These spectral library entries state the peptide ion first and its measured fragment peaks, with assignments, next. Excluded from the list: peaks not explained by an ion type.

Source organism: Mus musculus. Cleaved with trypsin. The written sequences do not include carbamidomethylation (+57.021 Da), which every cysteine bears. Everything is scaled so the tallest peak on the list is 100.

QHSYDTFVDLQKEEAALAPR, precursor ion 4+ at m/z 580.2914
101.071,11 a1
102.055,9 imm. E
110.072,16 imm. H
120.081,100 imm. F
136.076,25 imm. Y
157.133,8 int AL-CO
175.119,18 y1
185.128,5 int AL
201.123,18 int DL-CO
217.081,10 int DT
229.119,7 int DL
242.149,7 int LQ
248.113,7 b2-H2O
249.097,11 b2-NH3
251.102,6 int SY
255.145,12 y2-NH3
272.172,26 y2
343.208,40 y3
357.643,6 b6-H2O^2+
456.293,40 y4
492.777,8 y9^2+
527.328,28 y5
547.800,6 y10-H2O^2+
598.368,18 y6
613.235,6 b5-H2O
613.346,11 y11^2+
614.219,12 b5-NH3
662.348,6 y12-NH3^2+
670.860,32 y12^2+
714.279,17 b6-H2O
715.268,10 b6-NH3
720.398,18 y13^2+
727.406,20 y7
732.289,18 b6
852.383,5 b14-NH3^2+
856.450,36 y8
861.353,13 b7-H2O
879.361,20 b7
984.545,19 y9
P(correct): 99%

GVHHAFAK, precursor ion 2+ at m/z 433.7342
101.107,3 imm. K
110.071,70 imm. H
120.081,11 imm. F
129.102,100 a2
130.086,35 y1-NH3
147.113,50 y1
157.097,3 b2
200.139,8 y2-H2O
201.123,3 y2-NH3
209.103,12 int HA
218.150,22 y2
219.112,3 int AF
275.125,11 int HH
276.147,18 b3-H2O
294.156,18 b3
325.165,6 b6^2+
346.160,5 int HHA
355.690,53 y6^2+
360.681,3 b7^2+
365.219,11 y3
403.219,8 a4
427.210,9 int HAFA
431.214,8 b4
436.255,17 y4
493.230,6 int HHAF
502.252,18 b5
573.314,36 y5
621.323,6 a6
649.321,10 b6
692.363,7 a7
710.372,14 y6
720.356,8 b7
P(correct): 99%

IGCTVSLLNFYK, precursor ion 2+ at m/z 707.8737
120.081,94 imm. F
129.102,75 y1-H2O
130.086,30 y1-NH3
133.043,66 imm. C(cam)
136.076,71 imm. Y
143.118,20 a2
147.113,41 y1
171.112,32 b2
173.128,22 int TV-CO
200.140,14 int LN-CO
201.123,38 int TV
218.059,12 int GC
228.134,23 int LN
262.087,14 int CT
310.177,25 y2
331.143,23 b3
457.243,24 y3
571.287,38 y4
684.371,37 y5
797.461,19 y6
884.486,100 y7
983.556,50 y8
1084.604,37 y9
1301.651,32 y11
P(correct): 99%

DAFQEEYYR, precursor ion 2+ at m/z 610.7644
101.071,17 imm. Q
102.055,5 imm. E
120.081,100 imm. F
136.076,20 imm. Y
158.092,4 y1-NH3
159.076,18 a2
175.119,19 y1
187.071,14 b2
276.134,12 int FQ
334.139,5 b3
338.182,10 y2
435.193,10 y6-H2O^2+
501.246,14 y3
630.287,21 y4
741.318,6 y5-H2O
759.330,50 y5
869.377,8 y6-H2O
870.361,24 y6-NH3
887.388,31 y6
1034.454,14 y7
P(correct): 99%

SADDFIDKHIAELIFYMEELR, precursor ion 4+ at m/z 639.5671
102.055,5 imm. E
104.053,14 imm. M
110.071,7 imm. H
120.081,87 imm. F
131.081,14 a2
136.076,100 imm. Y
158.092,4 y1-NH3
159.077,15 b2
175.119,19 y1
261.089,3 int ME
271.176,5 y2-NH3
274.103,8 b3
283.144,14 int FY-CO
288.203,30 y2
311.138,4 int FY
314.170,9 int IAE
339.167,5 y5^2+
389.129,11 b4
417.245,20 y3
508.202,5 a5
515.231,7 b9^2+
518.187,6 b5-H2O
528.272,7 y4-H2O
536.197,10 b5
546.287,72 y4
571.777,9 b10^2+
607.295,12 b11^2+
662.810,4 b12-H2O^2+
671.816,67 b12^2+
677.327,91 y5
719.350,4 b13-H2O^2+
728.358,65 b13^2+
784.899,17 b14^2+
840.390,46 y6
858.439,5 b15^2+
987.457,22 y7
1011.456,7 b9-H2O
1142.550,5 b10
1342.628,3 b12
P(correct): 99%